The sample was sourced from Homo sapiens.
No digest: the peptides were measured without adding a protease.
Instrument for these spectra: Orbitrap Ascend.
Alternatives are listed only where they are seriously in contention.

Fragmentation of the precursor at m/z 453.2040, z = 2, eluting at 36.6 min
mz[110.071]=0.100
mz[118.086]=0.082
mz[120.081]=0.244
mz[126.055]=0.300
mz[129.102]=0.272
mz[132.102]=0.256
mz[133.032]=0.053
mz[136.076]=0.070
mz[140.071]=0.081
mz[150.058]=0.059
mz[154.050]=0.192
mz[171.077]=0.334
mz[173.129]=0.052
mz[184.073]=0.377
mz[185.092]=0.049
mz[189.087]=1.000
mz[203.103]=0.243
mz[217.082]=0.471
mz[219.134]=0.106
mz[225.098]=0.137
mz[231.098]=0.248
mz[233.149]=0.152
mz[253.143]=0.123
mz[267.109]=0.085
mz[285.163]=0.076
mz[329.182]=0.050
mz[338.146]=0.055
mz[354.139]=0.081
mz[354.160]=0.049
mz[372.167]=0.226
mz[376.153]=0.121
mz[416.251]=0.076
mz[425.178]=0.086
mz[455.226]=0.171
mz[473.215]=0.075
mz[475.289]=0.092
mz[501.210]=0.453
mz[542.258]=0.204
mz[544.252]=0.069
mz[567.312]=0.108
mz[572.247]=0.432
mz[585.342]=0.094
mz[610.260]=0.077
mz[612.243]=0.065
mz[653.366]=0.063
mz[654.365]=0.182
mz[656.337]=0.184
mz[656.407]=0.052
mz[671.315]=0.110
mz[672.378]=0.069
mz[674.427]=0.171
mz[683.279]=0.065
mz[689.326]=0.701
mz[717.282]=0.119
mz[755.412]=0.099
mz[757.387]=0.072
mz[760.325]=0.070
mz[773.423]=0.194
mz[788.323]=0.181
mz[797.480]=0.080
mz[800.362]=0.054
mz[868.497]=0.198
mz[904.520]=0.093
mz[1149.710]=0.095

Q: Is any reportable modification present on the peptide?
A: No, none to report.

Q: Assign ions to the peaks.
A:
y1 +V: 118.086
y4 +HEA: 455.226
y5 +S: 542.258
y6 +F: 689.326
b2 +SE: 217.082
b6: 717.282
b7 +A: 788.323
y6-H2O: 671.315
y7-H2O: 800.362
a2: 189.087
a7: 760.325
int(HEA): 338.146
int(SHE): 354.139
int(FSH): 372.167
int(SHEA): 425.178
int(EFSH): 501.210
imm(H): 110.071
imm(F): 120.081

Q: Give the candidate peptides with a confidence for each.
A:
1) SEFSHEAV (99%)

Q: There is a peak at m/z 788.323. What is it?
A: The signal at m/z 788.323 is annotated b7: the first 7 residues (SEFSHEA), charge 1+.

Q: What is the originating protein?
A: AP-2 complex subunit alpha-1 (AP2A1, O95782), residues 359 to 366 (other genes whose proteins hold it: 1).